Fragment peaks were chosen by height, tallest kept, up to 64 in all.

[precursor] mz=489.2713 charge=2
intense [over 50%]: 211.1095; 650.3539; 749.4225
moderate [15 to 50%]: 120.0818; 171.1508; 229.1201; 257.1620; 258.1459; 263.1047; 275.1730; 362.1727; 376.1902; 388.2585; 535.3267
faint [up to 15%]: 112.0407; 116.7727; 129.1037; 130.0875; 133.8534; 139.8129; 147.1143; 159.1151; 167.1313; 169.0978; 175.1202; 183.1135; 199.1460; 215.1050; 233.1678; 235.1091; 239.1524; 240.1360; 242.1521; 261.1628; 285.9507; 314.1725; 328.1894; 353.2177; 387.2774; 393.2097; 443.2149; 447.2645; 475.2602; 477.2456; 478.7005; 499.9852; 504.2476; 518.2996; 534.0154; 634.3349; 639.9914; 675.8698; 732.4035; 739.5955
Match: (ac)-SVVDFIQK
Match probability: 99%
Monoisotopic mass: 976.5229 Da
Backbone bonds with an ion: 6 of 7
Protein: Carboxypeptidase A4 (CPA4, Q9UI42)
Location: 290-297
Protein's organism: Homo sapiens
Peak identities: 147.1143 [y1], 275.1730 [y2], 388.2585 [y3], 535.3267 [y4], 650.3539 [y5], 749.4225 [y6], 229.1201 [b2], 328.1894 [b3], 443.2149 [b4], 129.1037 [y1-H2O], 130.0875 [y1-NH3], 257.1620 [y2-H2O], 258.1459 [y2-NH3], 518.2996 [y4-NH3], 732.4035 [y6-NH3], 211.1095 [b2-H2O], 171.1508 [internal VV-CO], 199.1460 [internal VV], 215.1050 [internal VD], 233.1678 [internal FI-CO], 235.1091 [internal DF-CO], 242.1521 [internal IQ], 261.1628 [internal FI], 263.1047 [internal DF], 314.1725 [internal VVD], 362.1727 [internal VDF], 376.1902 [internal DFI], 475.2602 [internal VDFI], 504.2476 [internal DFIQ], 120.0818 [immonium F]

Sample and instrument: Organism of origin: Homo sapiens. Protease used: trypsin. Fragmentation was carried out by HCD.